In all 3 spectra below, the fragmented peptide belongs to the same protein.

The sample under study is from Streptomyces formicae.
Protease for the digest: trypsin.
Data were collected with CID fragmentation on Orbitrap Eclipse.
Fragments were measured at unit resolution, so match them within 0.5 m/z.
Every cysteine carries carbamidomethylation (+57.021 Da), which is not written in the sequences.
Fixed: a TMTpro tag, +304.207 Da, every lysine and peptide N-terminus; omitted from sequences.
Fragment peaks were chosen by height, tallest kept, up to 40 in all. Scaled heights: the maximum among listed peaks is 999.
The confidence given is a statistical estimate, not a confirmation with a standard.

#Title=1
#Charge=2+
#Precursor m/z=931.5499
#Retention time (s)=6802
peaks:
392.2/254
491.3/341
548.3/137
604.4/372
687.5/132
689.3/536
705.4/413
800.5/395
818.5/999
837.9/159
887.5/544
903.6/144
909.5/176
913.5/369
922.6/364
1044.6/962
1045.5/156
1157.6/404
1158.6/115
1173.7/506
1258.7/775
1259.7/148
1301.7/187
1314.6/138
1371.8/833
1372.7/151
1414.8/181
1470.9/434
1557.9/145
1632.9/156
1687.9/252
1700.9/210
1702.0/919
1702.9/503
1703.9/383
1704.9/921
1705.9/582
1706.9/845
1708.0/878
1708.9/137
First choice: SVLTLLLEQLSGER [near certain]
Fragment annotation: 392.2 b1 | 491.3 b2 | 604.4 b3 | 687.5 b4-H2O | 689.3 y6 | 705.4 b4 | 800.5 b5-H2O | 818.5 b5 | 903.6 a6 | 913.5 b6-H2O | 922.6 prec-H2O^2 | 1044.6 y9 | 1045.5 y9+i | 1157.6 y10 | 1158.6 y10+i | 1173.7 b8 | 1258.7 y11 | 1259.7 y11+i | 1301.7 b9 | 1371.8 y12 | 1372.7 y12+i | 1414.8 b10 | 1470.9 y13 | 1687.9 b13

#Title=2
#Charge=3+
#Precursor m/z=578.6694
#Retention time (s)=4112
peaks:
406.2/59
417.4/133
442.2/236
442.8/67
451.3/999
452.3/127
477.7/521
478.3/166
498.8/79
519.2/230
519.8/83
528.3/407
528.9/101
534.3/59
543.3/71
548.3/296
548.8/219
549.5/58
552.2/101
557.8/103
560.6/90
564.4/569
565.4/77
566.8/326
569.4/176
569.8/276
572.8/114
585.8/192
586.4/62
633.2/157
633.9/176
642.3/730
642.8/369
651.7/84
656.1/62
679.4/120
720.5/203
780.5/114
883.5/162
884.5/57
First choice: GSVTAYATDLK [near certain]
Fragment annotation: 417.4 y5-H2O^2 | 442.2 b6^2 | 451.3 y1 | 452.3 y1+i | 477.7 b7^2 | 498.8 y6-H2O^2 | 528.3 b8^2 | 534.3 y7-H2O^2 | 543.3 y7^2 | 548.3 b3 | 564.4 y2 | 565.4 y2+i | 572.8 prec-H2O^3 | 585.8 b9^2 | 642.3 b10^2 | 679.4 y3 | 720.5 b5 | 780.5 y4 | 883.5 b6 | 884.5 b6+i

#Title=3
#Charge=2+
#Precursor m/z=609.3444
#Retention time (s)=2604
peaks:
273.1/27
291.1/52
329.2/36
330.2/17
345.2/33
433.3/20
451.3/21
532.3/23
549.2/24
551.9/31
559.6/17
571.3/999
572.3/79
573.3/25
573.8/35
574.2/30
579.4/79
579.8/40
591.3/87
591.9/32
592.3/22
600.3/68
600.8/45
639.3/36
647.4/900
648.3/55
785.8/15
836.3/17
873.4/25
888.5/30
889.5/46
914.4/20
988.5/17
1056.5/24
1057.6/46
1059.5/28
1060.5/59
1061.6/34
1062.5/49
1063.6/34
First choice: GAVDPEVAR [very likely]
Fragment annotation: 345.2 y3 | 433.3 b2 | 532.3 b3 | 571.3 y5 | 572.3 y5+i | 600.3 prec-H2O^2 | 647.4 b4 | 648.3 b4+i | 873.4 b6

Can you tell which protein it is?
C-terminal domain of CinA-like protein, YdeJ (KY5_5882, A0A291QGG9).

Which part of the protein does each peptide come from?
GSVTAYATDLK (54-64), GAVDPEVAR (79-87), SVLTLLLEQLSGER (165-178).

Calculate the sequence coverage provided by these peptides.
34 of 193 amino acid residues (18%).